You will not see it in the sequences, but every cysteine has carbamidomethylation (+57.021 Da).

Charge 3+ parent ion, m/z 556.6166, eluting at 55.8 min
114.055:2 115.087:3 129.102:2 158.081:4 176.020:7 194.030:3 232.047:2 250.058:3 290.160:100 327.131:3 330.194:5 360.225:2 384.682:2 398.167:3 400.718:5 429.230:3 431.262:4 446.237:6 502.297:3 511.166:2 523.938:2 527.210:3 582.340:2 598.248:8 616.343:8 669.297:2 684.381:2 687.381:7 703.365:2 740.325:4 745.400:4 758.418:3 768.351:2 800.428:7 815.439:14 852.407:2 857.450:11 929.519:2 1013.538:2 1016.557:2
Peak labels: a(2) (115.087); y(1)-18 (129.102); y(3) (360.225); y(4) (431.262); y(5) (502.297); y(6) (616.343); y(7) (687.381); b(8) (740.325); y(8) (758.418); y(9) (815.439)
Call: AAPNDAEAIGAANAANVK, firm, 99%
Modifications: none; Formula: C69H114N22O26; Calculated mass: 1666.8275 Da; Precursor error: +0.3 ppm; Matched intensity: 19%; From protein: Small ribosomal subunit protein uS17 (rpsQ, P9WH51); Residues: 25-42; Neutral mass: 1666.828 Da; Stretches of unproven order: A1-A8, N16-K18

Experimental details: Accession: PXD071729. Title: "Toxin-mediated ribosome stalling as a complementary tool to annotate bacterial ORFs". Organism: Mycobacterium tuberculosis H37Rv. Peptides were produced with trypsin as the protease. Run on Orbitrap Eclipse.